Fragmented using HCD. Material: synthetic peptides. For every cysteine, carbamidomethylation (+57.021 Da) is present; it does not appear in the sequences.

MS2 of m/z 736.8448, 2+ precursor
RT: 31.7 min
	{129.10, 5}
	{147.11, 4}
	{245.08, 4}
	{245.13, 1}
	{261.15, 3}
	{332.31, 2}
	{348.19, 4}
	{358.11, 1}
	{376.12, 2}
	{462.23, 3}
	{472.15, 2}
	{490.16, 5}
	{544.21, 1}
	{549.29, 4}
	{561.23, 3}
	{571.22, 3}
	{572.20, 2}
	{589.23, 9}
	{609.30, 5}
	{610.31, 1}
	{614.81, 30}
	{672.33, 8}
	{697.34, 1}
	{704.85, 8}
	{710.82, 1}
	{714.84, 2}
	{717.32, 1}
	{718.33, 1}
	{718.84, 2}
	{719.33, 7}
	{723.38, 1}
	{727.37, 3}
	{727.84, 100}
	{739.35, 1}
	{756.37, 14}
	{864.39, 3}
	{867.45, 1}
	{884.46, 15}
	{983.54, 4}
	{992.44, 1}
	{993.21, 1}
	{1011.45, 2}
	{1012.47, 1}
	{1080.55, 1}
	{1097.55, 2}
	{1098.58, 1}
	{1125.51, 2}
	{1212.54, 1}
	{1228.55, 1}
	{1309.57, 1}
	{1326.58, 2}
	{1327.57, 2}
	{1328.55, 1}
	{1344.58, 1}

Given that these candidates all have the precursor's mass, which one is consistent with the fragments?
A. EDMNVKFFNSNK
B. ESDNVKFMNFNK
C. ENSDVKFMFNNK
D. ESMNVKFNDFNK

Result: A, EDMNVKFFNSNK.

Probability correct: 0.99
Fragment ions: 129.10 [y1-H2O]; 147.11 [y1]; 245.08 [b2]; 261.15 [y2]; 348.19 [y3]; 358.11 [b3-H2O]; 376.12 [b3]; 462.23 [y4]; 472.15 [b4-H2O]; 490.16 [b4]; 549.29 [y9^2]; 561.23 [a5]; 571.22 [b5-H2O]; 572.20 [b5-NH3]; 589.23 [b5]; 609.30 [y5]; 614.81 [y10^2]; 672.33 [y11^2]; 717.32 [b6]; 727.84 [parent-H2O^2]; 739.35 [y6-NH3]; 756.37 [y6]; 864.39 [b7]; 867.45 [y7-NH3]; 884.46 [y7]; 983.54 [y8]; 1011.45 [b8]; 1080.55 [y9-NH3]; 1097.55 [y9]; 1125.51 [b9]; 1212.54 [b10]; 1309.57 [b11-NH3]; 1326.58 [b11]